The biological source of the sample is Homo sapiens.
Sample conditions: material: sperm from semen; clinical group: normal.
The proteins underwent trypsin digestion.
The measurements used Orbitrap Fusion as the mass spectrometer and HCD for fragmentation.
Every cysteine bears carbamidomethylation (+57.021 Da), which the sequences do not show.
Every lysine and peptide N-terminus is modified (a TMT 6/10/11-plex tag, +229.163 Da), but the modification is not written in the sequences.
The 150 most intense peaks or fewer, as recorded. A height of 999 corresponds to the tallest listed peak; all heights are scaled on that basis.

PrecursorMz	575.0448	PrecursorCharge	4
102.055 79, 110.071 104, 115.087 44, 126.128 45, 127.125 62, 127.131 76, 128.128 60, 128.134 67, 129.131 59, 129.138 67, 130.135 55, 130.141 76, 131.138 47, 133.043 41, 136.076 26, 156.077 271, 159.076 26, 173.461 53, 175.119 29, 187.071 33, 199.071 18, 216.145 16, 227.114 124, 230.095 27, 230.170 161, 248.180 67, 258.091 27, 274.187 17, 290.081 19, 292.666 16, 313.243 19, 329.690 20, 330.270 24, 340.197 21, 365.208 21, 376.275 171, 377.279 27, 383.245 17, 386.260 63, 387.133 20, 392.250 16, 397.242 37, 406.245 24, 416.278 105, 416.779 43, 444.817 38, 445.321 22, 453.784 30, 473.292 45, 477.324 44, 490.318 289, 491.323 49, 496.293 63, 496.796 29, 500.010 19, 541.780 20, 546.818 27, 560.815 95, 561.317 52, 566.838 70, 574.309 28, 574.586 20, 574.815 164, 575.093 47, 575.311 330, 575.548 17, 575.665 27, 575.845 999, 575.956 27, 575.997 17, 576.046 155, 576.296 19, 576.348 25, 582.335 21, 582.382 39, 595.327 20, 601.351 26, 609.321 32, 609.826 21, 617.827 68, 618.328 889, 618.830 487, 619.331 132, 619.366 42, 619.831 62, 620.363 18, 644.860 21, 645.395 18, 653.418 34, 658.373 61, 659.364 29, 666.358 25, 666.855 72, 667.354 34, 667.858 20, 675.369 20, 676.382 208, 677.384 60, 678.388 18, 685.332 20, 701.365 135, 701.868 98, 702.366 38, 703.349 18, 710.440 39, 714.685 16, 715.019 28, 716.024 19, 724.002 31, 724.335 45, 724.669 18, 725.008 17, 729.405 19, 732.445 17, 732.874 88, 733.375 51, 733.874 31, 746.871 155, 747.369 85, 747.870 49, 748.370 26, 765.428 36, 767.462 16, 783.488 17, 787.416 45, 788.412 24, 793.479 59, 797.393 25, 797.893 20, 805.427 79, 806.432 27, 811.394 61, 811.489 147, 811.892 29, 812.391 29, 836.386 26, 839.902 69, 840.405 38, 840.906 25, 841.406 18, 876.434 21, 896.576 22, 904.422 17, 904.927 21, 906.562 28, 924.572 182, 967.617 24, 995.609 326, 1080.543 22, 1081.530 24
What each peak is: 376.275: y1; 490.318: y2; 619.366: y3; 676.382: y4; 805.427: y5; 416.278: b3++; 496.293: b4++; 560.815: b5++; 618.328: b6++; 666.855: b7++; 746.871: b8++; 811.394: b9++; 839.902: b10++; 904.422: b11++; 473.292: y2-NH3; 601.351: y3-H2O; 658.373: y4-H2O; 329.690: y4-H2O++; 787.416: y5-H2O; 609.321: b6-H2O++; 159.076: internal EG-CO; 187.071: internal EG; 230.095: internal PC-CO; 258.091: internal PC; 290.081: internal CE; 387.133: internal PCE; 102.055: imm E; 133.043: imm C(cam); 230.170: intact tag; 126.128: reporter; 127.125: reporter; 127.131: reporter; 128.128: reporter; 128.134: reporter; 129.131: reporter; 129.138: reporter; 130.135: reporter; 130.141: reporter; 131.138: reporter; 377.279: y1 iso1; 416.779: b3++ iso1; 491.323: y2 iso1; 496.796: b4++ iso1; 561.317: b5++ iso1; 609.826: b6-H2O++ iso1; 618.830: b6++ iso1; 619.331: b6++ iso2; 619.831: b6++ iso3; 620.363: y3 iso1; 667.354: b7++ iso1; 667.858: b7++ iso2; 677.384: y4 iso1; 678.388: y4 iso2; 747.369: b8++ iso1; 747.870: b8++ iso2; 748.370: b8++ iso3; 788.412: y5-H2O iso1; 806.432: y5 iso1; 811.892: b9++ iso1; 812.391: b9++ iso2; 840.405: b10++ iso1; 840.906: b10++ iso2; 841.406: b10++ iso3; 904.927: b11++ iso1
Possible identities:
1) PFKCEDPCEGENK (0.99)
Modifications: only the fixed ones | Molecular formula: C90[13C]12H160N21[15N]3O31S2 | Monoisotopic mass: 2296.1436 Da | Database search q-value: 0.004 | Protein: A-kinase anchor protein 4 (AKAP4, Q5JQC9) | Position in protein: 642-654 | Protein's organism: Homo sapiens | Observed mass: 2296.150 Da | Termini: one end was not made by the enzyme | Residues the ladder does not order: P1-K3